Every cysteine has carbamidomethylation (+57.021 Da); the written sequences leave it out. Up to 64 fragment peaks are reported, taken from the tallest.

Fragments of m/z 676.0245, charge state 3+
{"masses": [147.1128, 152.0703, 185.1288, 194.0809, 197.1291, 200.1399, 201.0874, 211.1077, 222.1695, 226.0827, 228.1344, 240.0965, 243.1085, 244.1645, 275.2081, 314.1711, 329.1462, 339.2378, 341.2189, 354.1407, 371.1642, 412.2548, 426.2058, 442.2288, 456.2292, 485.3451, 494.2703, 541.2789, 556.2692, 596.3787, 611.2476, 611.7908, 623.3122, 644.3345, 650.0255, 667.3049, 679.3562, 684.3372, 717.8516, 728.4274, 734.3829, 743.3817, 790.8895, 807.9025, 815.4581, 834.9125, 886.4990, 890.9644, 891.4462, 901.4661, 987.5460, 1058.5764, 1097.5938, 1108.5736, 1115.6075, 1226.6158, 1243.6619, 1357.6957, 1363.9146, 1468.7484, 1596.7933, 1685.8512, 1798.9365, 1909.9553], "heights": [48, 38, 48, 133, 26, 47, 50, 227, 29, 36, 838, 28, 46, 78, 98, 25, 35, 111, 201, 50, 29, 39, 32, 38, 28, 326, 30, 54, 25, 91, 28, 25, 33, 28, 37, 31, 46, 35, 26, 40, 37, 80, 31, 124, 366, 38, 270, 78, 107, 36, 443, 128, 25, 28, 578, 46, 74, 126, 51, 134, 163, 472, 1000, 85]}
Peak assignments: 147.1128 = y1 +K; 275.2081 = y2 +K; 485.3451 = y4 +PL; 728.4274 = y6 +NE; 815.4581 = y7 +S; 886.4990 = y8 +A; 987.5460 = y9 +T; 494.2703 = y9^2; 1058.5764 = y10 +A; 1115.6075 = y11 +G; 1243.6619 = y12 +Q; 1357.6957 = y13 +N; 679.3562 = y13^2; 743.3817 = y14^2 +Q; 807.9025 = y15^2 +E; 1685.8512 = y16 +A; 1798.9365 = y17 +L; 228.1344 = b2 +VQ; 341.2189 = b3 +L; 412.2548 = b4 +A; 596.3787 = y5-H2O; 1097.5938 = y11-H2O; 1226.6158 = y12-NH3; 1468.7484 = y14-NH3; 734.3829 = y14-H2O^2; 1596.7933 = y15-H2O; 834.9125 = y16-NH3^2; 890.9644 = y17-H2O^2; 891.4462 = y17-NH3^2; 1909.9553 = y18-NH3; 211.1077 = b2-NH3; 200.1399 = a2; 185.1288 = int LA; 201.0874 = int AE; 243.1085 = int QN; 314.1711 = int LAE; 329.1462 = int AEQ; 339.2378 = int PLK; 371.1642 = int QNQ; 442.2288 = int QLAE
Assignment: VQLAEQNQGATASNEPLKK
Chance of being right: 0.99
Share of listed intensity explained: 88% | Bonds covered: 15 of 18 | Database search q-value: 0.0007 | Protein match: NADH-ubiquinone oxidoreductase 78 kDa subunit, mitochondrial (SMACR_02450, A0A8S8ZSA0) | Residues: 674-692

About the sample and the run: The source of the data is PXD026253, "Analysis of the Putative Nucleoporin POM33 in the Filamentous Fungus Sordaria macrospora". The analysed material came from Sordaria macrospora. Recorded for this sample: material: mycelium; medium: biomalt maize medium (BMM), liquid; time: 3 days growth; extract: anti-TagRFP-T pulldown, in-gel tryptic digest. The digesting enzyme was trypsin. The instrument used was Q Exactive HF. Where isotope peaks gave a fragment's charge, it was converted to its singly charged m/z.